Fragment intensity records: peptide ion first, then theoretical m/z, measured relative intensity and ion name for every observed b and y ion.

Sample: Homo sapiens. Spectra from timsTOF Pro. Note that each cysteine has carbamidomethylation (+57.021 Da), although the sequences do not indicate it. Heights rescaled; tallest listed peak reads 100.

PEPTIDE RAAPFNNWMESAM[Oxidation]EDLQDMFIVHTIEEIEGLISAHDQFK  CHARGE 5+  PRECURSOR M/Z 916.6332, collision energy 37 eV
299.183 34 b3
386.198 52 b7(2+)
416.701 62 y7(2+)
422.240 36 y3
473.243 35 y8(2+)
479.238 41 b8(2+)
529.785 31 y9(2+)
537.267 43 y4
543.304 41 b5
544.758 45 b9(2+)
558.296 35 y10(2+)
609.280 63 b10(2+)
622.817 30 y11(2+)
652.796 43 b11(2+)
657.347 35 b6
674.326 37 y5
679.359 62 y12(2+)
688.314 58 b12(2+)
743.880 35 y13(2+)
745.363 72 y6
771.390 100 b7
808.402 7 y14(2+)
826.353 31 b14(2+)
832.395 29 y7
883.867 49 b15(2+)
915.468 32 y16(2+)
940.409 21 b16(2+)
945.479 37 y8
957.469 36 b8
983.997 62 y17(2+)
1033.531 50 y18(2+)
1058.563 26 y9
1061.952 24 b18(2+)
1088.509 28 b9
1090.073 19 y19(2+)
1115.584 20 y10
1127.472 37 b19(2+)
1163.608 13 y20(2+)
1217.552 3 b10
1244.627 8 y11
1286.641 24 y22(2+)
1304.584 7 b11
1350.671 25 y23(2+)

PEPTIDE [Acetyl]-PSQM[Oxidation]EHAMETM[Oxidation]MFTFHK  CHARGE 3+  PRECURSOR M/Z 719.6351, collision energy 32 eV
284.172 19 y2
384.653 38 b6(2+)
420.171 45 b7(2+)
431.240 35 y3
479.220 100 y7(2+)
485.691 14 b8(2+)
502.197 27 b4
529.744 43 y8(2+)
532.288 38 y4
550.213 33 b9(2+)
631.239 33 b5
674.254 19 b11(2+)
679.356 4 y5
768.298 29 b6
810.397 18 y6
828.354 44 y13(2+)
839.335 7 b7
957.432 26 y7
1005.896 39 b16(2+)
1099.418 20 b9
1200.466 15 b10

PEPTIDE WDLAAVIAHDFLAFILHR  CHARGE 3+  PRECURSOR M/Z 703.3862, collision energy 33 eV
302.114 42 b2
312.178 37 y2
343.211 71 y5(2+)
415.198 84 b3
425.262 37 y3
486.235 57 b4
489.264 61 b9(2+)
538.346 86 y4
557.272 15 b5
634.849 41 y10(2+)
656.340 33 b6
670.367 51 y11(2+)
676.854 48 b12(2+)
685.414 71 y5
726.909 63 y12(2+)
756.452 50 y6
776.443 26 y13(2+)
811.962 57 y14(2+)
840.461 43 b8
847.480 62 y15(2+)
869.536 29 y7
904.023 63 y16(2+)
961.536 100 y17(2+)
1016.604 33 y8
1092.547 42 b10
1131.631 21 y9
1268.690 30 y10

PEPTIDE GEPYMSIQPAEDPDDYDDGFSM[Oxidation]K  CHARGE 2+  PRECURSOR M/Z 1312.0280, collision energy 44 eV
578.228 68 b5
665.260 71 b6
700.297 63 y6
778.344 90 b7
906.403 61 b8
978.387 44 y8
1003.455 19 b9
1074.492 62 b10
1305.494 11 y11
1318.562 100 b12

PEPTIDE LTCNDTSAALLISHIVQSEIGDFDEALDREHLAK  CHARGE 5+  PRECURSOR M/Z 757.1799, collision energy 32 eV
648.831 76 y11(2+)
705.287 61 b6
792.319 37 b7
805.914 59 b15(2+)
808.389 31 y14(2+)
855.448 100 b16(2+)
864.931 79 y15(2+)
868.464 63 y7
934.393 9 b9
1086.532 43 y19(2+)

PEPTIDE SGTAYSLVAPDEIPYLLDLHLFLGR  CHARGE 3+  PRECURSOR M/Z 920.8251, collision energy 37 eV
317.146 78 b4
480.209 45 b5
485.777 68 y8(2+)
567.241 39 b6
605.377 75 y5
680.325 75 b7
728.919 37 y12(2+)
779.393 20 b8
849.983 79 y14(2+)
850.430 100 b9
956.022 87 y16(2+)
991.541 50 y17(2+)
1041.075 55 y18(2+)
1222.665 52 y21(2+)

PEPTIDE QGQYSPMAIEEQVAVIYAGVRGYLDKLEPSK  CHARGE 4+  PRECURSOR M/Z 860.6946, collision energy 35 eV
314.146 100 b3
477.209 75 b4
792.334 71 b7
863.372 66 b8
954.533 73 y17(2+)
990.052 52 y18(2+)
1234.541 46 b11

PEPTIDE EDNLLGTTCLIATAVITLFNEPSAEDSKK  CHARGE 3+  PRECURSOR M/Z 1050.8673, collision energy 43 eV
359.120 100 b3
472.204 76 b4
585.288 88 b5
606.309 70 y5
743.357 33 b7
839.438 75 y15(2+)
1017.541 70 y19(2+)
1117.519 74 b10
1283.657 75 y24(2+)

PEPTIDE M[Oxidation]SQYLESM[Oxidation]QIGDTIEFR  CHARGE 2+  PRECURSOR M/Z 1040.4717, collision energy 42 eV
322.187 100 y2
363.133 46 b3
451.230 33 y3
526.197 69 b4
564.314 16 y4
639.281 42 b5
665.362 36 y5
768.323 20 b6
780.389 19 y6
837.410 35 y7
855.355 15 b7
950.494 25 y8
1002.391 18 b8
1078.553 32 y9
1130.449 8 b9
1225.588 9 y10
1243.533 35 b10
1300.555 37 b11
1312.620 17 y11
1441.663 9 y12

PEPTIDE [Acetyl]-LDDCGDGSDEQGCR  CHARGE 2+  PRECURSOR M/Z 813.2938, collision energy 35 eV
335.150 100 y2
764.299 77 y6
977.315 60 b9
1291.438 45 b12
1470.486 90 y13